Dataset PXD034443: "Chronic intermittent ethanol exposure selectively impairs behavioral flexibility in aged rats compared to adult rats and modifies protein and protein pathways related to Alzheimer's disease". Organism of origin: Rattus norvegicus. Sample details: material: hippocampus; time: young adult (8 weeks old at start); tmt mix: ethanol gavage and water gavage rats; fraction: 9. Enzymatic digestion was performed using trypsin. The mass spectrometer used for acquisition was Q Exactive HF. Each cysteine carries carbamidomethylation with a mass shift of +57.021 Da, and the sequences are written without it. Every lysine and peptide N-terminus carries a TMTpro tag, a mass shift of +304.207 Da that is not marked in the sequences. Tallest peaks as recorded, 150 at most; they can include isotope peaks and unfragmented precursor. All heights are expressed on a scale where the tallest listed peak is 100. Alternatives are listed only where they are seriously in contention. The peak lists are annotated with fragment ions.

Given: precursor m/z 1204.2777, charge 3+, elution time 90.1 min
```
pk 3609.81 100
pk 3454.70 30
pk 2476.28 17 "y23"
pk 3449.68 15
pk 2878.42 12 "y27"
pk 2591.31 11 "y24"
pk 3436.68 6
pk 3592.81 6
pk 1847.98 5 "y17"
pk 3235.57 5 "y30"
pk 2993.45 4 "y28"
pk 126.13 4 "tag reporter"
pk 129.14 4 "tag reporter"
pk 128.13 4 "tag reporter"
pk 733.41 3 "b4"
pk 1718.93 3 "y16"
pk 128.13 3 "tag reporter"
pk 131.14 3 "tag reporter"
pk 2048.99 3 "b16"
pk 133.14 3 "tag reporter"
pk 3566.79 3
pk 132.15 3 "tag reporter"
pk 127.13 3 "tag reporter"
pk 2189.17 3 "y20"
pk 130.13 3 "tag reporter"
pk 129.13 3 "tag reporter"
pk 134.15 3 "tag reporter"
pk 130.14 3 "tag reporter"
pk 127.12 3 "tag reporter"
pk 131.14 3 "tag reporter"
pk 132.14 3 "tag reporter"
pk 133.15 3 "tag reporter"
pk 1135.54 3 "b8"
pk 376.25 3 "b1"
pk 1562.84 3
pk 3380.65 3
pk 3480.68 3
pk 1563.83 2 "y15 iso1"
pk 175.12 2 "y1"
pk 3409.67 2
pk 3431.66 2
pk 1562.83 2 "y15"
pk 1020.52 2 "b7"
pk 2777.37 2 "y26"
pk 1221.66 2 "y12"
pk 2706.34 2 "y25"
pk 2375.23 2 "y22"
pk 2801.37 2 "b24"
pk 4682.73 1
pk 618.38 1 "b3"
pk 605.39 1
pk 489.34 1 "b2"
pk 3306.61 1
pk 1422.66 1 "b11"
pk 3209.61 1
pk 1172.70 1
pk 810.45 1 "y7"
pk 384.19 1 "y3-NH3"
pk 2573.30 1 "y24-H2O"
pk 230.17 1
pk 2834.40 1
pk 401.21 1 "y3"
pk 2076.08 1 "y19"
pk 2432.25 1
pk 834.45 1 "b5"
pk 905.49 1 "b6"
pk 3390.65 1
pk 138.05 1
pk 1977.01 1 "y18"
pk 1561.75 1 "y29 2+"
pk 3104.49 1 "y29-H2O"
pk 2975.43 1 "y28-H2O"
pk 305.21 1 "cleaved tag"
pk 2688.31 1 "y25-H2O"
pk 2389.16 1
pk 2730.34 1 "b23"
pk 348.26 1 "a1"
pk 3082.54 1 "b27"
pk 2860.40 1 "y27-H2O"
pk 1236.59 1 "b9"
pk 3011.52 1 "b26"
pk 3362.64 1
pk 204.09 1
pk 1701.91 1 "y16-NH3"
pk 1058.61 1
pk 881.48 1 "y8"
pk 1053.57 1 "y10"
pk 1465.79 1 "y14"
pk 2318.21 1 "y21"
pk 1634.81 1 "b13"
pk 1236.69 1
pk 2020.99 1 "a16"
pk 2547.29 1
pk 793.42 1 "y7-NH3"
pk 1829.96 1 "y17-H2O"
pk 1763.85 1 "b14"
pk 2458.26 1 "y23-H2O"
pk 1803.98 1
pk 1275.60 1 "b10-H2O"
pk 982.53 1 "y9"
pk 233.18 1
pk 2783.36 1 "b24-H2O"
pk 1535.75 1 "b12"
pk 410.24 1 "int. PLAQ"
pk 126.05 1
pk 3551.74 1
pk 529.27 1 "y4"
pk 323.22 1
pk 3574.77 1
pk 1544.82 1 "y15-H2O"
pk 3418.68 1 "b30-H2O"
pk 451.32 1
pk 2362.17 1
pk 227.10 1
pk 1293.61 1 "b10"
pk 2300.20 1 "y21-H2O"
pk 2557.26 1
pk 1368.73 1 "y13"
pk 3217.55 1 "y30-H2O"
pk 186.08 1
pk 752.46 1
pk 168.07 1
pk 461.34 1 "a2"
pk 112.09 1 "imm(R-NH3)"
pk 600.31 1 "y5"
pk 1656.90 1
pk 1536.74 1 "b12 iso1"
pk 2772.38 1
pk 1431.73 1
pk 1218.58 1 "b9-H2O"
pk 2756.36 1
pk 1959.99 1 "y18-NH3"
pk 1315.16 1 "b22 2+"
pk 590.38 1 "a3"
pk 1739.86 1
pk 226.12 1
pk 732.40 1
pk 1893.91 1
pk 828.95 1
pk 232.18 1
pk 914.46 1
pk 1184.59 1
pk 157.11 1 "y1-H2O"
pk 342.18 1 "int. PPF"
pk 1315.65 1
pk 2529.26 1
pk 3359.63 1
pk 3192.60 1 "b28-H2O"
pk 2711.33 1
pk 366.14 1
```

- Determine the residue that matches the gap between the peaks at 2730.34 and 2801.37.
  The gap equals 71.03 and corresponds to alanine (A), which has a residue mass of 71.04.

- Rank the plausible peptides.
  ALEDTADDTGELVEERPPFPAATAPLAQPER
How sure: 0.99
Lower-ranked matches: none

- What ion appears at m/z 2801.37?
  The peak at m/z 2801.37 is assigned to b24, which represents the first 24 residues (ALEDTADDTGELVEERPPFPAATA), charge 1+.

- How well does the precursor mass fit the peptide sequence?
  Calculated m/z: 1204.2781; error: -0.3 ppm.

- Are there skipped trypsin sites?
  Missed cleavages: none.

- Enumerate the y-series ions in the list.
  y1, y3, y4, y5, y7, y8, y9, y10, y12, y13, y14, y15, y16, y17, y18, y19, y20, y21, y22, y23, y24, y25, y26, y27, y28, y29 and y30.